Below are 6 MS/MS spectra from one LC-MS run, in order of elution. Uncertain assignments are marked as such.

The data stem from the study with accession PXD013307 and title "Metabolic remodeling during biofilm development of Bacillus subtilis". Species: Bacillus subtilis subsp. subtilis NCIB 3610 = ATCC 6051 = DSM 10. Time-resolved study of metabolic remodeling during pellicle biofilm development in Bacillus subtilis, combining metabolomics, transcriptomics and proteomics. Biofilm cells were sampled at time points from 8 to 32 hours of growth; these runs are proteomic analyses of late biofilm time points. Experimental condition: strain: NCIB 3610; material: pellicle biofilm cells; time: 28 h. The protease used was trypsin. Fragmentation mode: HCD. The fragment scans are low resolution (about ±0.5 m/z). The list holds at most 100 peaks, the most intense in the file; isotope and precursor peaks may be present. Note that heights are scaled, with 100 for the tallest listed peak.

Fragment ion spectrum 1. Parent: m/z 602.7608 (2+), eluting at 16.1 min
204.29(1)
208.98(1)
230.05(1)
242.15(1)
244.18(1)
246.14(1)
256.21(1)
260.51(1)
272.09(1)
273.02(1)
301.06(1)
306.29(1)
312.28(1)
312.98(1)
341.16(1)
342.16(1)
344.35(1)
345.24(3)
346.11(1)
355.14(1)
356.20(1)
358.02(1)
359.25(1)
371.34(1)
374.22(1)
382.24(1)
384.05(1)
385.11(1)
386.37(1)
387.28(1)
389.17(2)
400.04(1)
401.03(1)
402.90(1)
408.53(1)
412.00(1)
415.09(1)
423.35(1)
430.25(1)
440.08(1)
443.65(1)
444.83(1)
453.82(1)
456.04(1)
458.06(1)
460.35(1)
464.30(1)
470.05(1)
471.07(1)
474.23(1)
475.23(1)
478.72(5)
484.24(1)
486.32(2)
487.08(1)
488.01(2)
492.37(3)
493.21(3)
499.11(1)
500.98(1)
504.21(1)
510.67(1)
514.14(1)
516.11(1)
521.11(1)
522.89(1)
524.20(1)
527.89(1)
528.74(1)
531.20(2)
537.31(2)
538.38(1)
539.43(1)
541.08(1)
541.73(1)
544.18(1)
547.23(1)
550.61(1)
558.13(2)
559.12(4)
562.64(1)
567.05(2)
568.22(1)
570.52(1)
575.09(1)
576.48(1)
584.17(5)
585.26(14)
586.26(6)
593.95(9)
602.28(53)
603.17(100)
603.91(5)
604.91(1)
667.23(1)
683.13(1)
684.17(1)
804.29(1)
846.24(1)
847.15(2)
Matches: not identified

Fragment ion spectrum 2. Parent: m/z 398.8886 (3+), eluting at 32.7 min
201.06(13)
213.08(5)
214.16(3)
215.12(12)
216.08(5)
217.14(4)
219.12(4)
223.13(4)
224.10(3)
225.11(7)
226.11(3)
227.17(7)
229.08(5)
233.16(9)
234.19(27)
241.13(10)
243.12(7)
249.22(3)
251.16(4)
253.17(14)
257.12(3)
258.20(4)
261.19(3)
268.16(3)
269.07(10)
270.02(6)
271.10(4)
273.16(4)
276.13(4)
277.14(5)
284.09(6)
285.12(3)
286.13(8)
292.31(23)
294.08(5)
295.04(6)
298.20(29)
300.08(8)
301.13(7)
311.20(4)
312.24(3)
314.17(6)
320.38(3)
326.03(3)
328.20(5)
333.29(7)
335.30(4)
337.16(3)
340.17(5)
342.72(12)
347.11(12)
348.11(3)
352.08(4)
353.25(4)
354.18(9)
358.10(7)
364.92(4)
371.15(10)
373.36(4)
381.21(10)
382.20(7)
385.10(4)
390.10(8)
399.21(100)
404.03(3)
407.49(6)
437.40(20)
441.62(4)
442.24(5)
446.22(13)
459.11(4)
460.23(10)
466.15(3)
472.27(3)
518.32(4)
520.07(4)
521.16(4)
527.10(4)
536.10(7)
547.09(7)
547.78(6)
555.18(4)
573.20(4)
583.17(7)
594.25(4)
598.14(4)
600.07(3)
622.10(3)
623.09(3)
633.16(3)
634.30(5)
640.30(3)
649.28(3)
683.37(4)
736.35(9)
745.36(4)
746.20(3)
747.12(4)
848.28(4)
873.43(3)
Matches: {"TGYHYILISK": "95%"}
PTMs: none
Error: -0.4 ppm
Marked peaks: 234.19 (y2); 437.40 (y7++); 347.11 (y3); 460.23 (y4); 736.35 (y6); 294.08 (a3); 573.20 (y5); 848.28 (b7); 459.11 (b4); 873.43 (y7); 622.10 (b5)

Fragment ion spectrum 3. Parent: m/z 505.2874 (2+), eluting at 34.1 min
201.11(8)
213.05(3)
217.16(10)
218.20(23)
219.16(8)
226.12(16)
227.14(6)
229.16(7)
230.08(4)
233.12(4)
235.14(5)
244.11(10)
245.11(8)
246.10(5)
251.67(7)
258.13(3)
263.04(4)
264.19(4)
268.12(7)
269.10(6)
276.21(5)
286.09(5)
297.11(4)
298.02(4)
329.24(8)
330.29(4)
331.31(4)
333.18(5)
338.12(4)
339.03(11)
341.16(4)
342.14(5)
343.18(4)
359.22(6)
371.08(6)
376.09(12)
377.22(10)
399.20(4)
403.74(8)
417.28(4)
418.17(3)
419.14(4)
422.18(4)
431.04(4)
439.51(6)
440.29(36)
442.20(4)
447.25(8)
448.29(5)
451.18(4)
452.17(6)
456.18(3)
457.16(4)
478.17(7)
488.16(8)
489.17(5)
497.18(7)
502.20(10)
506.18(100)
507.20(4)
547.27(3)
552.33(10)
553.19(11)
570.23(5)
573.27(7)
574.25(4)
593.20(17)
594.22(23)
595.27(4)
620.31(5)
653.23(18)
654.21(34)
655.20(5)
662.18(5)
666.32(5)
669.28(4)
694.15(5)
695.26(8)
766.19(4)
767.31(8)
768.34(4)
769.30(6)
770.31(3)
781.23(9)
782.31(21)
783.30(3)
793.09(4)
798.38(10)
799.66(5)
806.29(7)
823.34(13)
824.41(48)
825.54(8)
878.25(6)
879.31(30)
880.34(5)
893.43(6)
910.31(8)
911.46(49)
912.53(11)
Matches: {"VSGLTTLYR": "90%"}
PTMs: none
Error: -0.1 ppm
Marked peaks: 440.29 (b5-H2O); 653.23 (y5); 226.12 (b3-H2O); 823.34 (y7); 552.33 (y4); 244.11 (b3); 910.31 (y8); 338.12 (y2); 451.18 (y3)

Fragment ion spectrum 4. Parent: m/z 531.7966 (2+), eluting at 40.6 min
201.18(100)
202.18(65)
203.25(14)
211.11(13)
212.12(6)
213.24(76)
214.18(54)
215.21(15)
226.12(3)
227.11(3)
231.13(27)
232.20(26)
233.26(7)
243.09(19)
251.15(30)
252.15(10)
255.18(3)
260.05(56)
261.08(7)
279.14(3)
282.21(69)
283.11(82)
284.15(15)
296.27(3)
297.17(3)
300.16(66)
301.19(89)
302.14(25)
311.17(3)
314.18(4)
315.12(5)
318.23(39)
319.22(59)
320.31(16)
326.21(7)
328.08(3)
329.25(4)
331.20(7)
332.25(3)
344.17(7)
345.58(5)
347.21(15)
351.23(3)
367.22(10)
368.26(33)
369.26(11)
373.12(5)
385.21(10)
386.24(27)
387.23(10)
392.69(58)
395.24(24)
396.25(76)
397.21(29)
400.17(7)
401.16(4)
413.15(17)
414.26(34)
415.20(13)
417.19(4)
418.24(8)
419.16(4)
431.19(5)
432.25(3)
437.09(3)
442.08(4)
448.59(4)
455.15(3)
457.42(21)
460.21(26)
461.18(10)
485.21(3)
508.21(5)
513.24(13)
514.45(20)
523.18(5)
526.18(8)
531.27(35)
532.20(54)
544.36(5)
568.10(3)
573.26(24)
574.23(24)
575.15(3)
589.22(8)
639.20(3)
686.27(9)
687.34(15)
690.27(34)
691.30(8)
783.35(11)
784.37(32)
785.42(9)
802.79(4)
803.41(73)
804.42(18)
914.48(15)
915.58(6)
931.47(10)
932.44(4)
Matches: {"MQLTELSIK": "60%"}
Marked peaks: 803.41 (y7); 260.05 (b2 or y2); 690.27 (y6); 460.21 (y4); 243.09 (b2-NH3 or y2-NH3); 804.42 (y7 iso1); 347.21 (y3); 914.48 (y8-NH3); 931.47 (y8); 461.18 (y4 iso1); 589.22 (y5); 691.30 (y6 iso1); 915.58 (y8-NH3 iso1); 373.12 (b3); 345.58 (y6++); 932.44 (y8 iso1)

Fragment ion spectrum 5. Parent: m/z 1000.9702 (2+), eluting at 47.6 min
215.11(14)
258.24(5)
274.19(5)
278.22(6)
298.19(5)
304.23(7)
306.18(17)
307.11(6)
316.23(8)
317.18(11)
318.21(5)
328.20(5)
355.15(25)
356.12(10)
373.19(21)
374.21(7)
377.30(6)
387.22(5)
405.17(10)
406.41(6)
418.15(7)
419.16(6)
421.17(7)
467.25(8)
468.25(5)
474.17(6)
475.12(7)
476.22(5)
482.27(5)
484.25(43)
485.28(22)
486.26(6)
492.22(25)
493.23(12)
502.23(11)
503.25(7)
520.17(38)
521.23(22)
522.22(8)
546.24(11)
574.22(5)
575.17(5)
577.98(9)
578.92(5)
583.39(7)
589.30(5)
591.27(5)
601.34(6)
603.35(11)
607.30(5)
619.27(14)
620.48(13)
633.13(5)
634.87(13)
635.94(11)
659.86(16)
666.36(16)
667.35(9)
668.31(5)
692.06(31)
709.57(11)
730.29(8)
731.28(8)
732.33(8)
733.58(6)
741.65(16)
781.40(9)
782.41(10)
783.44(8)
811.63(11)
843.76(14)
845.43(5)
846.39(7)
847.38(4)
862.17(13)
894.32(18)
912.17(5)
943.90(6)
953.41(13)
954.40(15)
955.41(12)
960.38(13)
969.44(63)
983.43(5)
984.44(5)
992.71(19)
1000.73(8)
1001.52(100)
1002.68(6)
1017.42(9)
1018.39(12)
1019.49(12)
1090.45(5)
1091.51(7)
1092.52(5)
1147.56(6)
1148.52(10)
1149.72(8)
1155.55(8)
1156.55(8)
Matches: no peptide assigned

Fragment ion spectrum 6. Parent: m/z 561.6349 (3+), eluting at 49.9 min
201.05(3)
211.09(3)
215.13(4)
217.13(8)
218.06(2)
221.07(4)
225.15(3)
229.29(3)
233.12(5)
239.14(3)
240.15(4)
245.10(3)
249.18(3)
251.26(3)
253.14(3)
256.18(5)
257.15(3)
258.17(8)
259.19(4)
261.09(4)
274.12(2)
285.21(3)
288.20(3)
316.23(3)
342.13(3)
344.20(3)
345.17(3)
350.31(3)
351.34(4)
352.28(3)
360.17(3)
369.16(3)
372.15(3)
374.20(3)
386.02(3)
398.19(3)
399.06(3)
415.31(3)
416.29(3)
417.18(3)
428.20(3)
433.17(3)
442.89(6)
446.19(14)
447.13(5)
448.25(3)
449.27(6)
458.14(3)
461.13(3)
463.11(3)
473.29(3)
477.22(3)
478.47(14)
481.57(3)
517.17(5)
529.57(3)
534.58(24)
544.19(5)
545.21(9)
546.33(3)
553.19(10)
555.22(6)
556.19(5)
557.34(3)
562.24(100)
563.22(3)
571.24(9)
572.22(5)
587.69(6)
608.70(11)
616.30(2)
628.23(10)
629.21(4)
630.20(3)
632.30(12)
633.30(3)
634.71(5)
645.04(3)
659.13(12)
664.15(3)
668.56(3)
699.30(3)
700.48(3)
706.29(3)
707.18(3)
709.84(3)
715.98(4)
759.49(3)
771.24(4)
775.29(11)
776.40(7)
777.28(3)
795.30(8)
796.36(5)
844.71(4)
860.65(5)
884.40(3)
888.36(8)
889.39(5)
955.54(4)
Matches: none found